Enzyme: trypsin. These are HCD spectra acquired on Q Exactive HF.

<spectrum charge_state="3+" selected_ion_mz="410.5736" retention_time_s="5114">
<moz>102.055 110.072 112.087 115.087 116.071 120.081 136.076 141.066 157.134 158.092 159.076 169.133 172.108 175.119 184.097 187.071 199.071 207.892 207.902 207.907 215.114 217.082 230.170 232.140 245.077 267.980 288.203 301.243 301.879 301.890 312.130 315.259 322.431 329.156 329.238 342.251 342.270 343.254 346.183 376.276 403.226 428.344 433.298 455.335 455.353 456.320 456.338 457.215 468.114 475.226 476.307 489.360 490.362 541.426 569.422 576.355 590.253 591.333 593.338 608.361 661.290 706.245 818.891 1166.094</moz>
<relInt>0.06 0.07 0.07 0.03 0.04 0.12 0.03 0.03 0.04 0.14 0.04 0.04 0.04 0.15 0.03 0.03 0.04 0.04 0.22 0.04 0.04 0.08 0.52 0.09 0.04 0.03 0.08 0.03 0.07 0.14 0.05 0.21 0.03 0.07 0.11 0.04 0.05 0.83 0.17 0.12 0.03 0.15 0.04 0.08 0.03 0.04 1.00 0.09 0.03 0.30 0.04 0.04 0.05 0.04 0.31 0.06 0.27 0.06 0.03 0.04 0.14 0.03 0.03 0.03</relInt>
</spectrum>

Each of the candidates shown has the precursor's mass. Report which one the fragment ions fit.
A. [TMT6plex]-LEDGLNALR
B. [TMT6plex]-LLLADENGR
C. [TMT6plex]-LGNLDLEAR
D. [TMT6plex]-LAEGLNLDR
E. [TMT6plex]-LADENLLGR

B

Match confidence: 0.99
Peak identities:
mz,ion
175.119,y1 +R
232.140,y2 +G
346.183,y3 +N
475.226,y4 +E
590.253,y5 +D
661.290,y6 +A
343.254,b1 +[TMT6plex]-L
456.338,b2 +L
569.422,b3 +L
158.092,y1-NH3
215.114,y2-NH3
329.156,y3-NH3
457.215,y4-H2O
315.259,a1
428.344,a2
541.426,a3
159.076,internal-AD-CO
187.071,internal-AD
217.082,internal-DE-CO
245.077,internal-DE
102.055,imm(E)
112.087,imm(R-NH3)
230.170,whole tag